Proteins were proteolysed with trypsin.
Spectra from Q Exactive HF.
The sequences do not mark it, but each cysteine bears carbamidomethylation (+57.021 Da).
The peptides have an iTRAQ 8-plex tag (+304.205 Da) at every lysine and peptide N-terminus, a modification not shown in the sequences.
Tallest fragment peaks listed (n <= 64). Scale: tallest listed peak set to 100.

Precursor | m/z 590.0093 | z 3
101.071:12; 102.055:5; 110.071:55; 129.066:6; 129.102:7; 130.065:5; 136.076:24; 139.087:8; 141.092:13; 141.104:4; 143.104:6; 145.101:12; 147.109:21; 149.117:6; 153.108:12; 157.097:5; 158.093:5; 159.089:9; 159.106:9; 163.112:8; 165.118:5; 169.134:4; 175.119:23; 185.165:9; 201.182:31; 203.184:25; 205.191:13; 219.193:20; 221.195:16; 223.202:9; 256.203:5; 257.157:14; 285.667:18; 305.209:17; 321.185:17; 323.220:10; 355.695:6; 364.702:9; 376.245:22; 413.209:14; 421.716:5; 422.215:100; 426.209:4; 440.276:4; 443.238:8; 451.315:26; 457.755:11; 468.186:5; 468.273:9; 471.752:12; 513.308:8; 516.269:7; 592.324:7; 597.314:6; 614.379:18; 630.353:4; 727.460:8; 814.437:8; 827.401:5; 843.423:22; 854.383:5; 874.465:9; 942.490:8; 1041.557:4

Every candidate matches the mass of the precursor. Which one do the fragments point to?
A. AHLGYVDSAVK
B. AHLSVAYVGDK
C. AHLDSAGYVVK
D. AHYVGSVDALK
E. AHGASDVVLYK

Answer: E (AHGASDVVLYK).

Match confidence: 99%
Assignments: 101.07 [int. GA-CO]; 110.07 [H immonium]; 129.07 [int. GA]; 136.08 [Y immonium]; 257.16 [b(2)++]; 285.67 [b(3)++]; 305.21 [whole tag]; 321.19 [b(4)++]; 355.70 [b(5)-H2O++]; 364.70 [b(5)++]; 376.25 [b(1)+]; 413.21 [b(6)-H2O++]; 422.22 [b(6)++]; 451.32 [y(1)+]; 471.75 [b(7)++]; 513.31 [b(2)+]; 614.38 [y(2)+]; 727.46 [y(3)+]; 843.42 [b(6)+]; 942.49 [b(7)+]; 1041.56 [b(8)+]